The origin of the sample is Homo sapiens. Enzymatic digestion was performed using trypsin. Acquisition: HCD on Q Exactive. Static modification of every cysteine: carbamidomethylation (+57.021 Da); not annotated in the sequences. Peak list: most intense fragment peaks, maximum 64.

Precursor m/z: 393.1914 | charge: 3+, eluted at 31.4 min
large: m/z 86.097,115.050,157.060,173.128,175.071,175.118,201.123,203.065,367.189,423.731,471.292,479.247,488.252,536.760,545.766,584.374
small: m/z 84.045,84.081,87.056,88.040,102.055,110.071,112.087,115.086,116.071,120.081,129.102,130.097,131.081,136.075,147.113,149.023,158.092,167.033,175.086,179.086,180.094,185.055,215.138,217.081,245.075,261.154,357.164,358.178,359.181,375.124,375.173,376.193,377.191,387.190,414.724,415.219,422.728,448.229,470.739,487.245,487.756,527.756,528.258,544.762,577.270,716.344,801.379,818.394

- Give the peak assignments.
  84.045 E-H2O immonium
86.097 L/I immonium
88.040 D immonium
102.055 E immonium
112.087 R-NH3 immonium
158.092 y1-NH3
175.071 a2
175.118 y1
185.055 b2-H2O
203.065 b2
217.081 int. DE-CO
245.075 int. DE
359.181 y2-H2O
367.189 y5 2+
377.191 y2
387.190 p-H2O 3+
414.724 y6-H2O 2+
415.219 y6-NH3 2+
423.731 y6 2+
448.229 y3
479.247 y7-H2O 2+
488.252 y7 2+
536.760 y8-H2O 2+
545.766 y8 2+
577.270 y4
716.344 y5-NH3

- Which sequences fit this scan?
  SDELREAW[Oxidation]R
ID confidence: 90%
Competing matches: none in contention

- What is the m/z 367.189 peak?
  The ion at m/z 367.189 is y5 2+, corresponding to the last 5 residues (REAWR), charge 2+.

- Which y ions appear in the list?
  y1, y2, y3, y4, y5, y6, y7 and y8.

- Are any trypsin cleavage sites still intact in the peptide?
  The number of missed sites is 1: after R5.

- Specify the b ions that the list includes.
  b2.